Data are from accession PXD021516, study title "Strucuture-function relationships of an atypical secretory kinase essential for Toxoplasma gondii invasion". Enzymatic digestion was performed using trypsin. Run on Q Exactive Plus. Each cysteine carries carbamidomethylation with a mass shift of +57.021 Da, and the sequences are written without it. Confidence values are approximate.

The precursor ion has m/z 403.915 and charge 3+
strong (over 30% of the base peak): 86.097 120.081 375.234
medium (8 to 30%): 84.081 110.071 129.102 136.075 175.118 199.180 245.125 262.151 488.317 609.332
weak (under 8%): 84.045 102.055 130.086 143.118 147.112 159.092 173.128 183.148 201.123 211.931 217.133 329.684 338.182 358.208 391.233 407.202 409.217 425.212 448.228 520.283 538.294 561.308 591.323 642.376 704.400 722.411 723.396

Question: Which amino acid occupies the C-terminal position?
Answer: Arginine, symbol R.

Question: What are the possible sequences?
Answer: TVHSLALLLSR
Assignment confidence: almost certain
Also possible: none in contention

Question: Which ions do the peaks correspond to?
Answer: 86.10 immonium L/I | 110.07 immonium H | 173.13 a2 | 175.12 y1 | 201.12 b2 | 245.13 y2-NH3 | 262.15 y2 | 338.18 b3 | 358.21 y3-NH3 | 375.23 y3 | 407.20 b4-H2O | 409.22 int HSLA | 425.21 b4 | 488.32 y4 | 520.28 b5-H2O | 538.29 b5 | 591.32 b6-H2O | 609.33 b6 | 704.40 b7-H2O | 722.41 b7

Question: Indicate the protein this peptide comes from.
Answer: Aspartate carbamoyltransferase (TGGT1_291640, A0A125YIT2), residues 261 to 271.

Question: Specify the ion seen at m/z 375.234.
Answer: The annotation at m/z 375.234 is y3, which stands for the last 3 residues (LSR), charge 1+.

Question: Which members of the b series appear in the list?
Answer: b2, b3, b4, b5, b6 and b7.